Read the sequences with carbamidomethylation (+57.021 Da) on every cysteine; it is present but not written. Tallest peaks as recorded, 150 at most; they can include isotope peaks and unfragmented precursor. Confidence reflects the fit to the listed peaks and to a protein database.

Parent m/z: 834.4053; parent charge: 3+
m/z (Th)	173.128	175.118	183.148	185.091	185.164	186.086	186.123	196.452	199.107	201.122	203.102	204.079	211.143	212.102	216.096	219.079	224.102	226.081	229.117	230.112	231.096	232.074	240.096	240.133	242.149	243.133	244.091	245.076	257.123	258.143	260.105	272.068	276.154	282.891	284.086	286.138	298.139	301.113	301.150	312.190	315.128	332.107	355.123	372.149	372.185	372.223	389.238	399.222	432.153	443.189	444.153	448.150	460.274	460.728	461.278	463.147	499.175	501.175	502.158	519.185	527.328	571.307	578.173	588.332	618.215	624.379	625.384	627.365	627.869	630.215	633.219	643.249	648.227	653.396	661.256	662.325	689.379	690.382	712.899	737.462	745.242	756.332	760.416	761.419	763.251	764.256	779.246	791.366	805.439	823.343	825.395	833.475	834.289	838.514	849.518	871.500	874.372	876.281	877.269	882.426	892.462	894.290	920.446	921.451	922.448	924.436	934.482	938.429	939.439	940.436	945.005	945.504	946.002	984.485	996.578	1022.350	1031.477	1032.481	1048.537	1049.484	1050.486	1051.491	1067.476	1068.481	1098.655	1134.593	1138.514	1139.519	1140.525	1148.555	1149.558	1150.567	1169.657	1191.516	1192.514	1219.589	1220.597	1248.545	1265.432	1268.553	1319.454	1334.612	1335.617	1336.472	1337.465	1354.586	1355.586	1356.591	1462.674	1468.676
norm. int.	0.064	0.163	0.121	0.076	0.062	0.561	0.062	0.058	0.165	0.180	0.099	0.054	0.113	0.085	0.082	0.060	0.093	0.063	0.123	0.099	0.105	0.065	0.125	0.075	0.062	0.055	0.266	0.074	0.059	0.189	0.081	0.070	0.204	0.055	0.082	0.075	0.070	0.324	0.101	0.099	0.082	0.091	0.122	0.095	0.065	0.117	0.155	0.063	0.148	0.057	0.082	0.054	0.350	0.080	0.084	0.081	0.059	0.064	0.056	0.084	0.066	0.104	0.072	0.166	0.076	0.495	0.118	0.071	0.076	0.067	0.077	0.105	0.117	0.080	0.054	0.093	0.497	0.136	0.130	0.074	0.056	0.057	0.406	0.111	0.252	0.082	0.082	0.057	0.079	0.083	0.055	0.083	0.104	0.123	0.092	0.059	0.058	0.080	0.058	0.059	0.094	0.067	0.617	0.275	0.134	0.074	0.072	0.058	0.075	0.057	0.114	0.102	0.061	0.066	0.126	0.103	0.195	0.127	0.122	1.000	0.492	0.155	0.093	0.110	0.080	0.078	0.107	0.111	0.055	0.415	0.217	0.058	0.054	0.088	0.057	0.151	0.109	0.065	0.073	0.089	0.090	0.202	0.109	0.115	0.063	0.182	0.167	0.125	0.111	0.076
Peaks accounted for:
175.118  y1
527.328  y5
624.379  y6
737.462  y7
838.514  y8
996.578  y10
231.096  b2
1191.516  b9
1248.545  b10
823.343  b14-H2O^2
203.102  a2
625.384  y6 13C
1192.514  b9 13C
Peptide call: TEYFTHHFQGPCGTTLPPALAR
Confidence: 90%
Mass error: -0.7 ppm; Share of listed intensity explained: 9%; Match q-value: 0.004; Organism: Sparus aurata; Neutral mass: 2500.194 Da
Apparently also in the isolation window: NADMSEDM[Oxidation]QQDAVECATQALEK, charge 3, m/z 834.01; its peaks: b2 186.086, y2 276.154, b3 301.113, y3 389.238, b4 432.153, y4 460.274, b5 519.185, y5 588.332, b6 648.227, y6 689.379, y7 760.416, b7 763.251, y8 920.446, y9 1049.484, y10 1148.555, y11 1219.589, y12 1334.612, y13 1462.674

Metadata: Sample from Sparus aurata. Proteolysis: trypsin. Spectra were acquired on Q Exactive.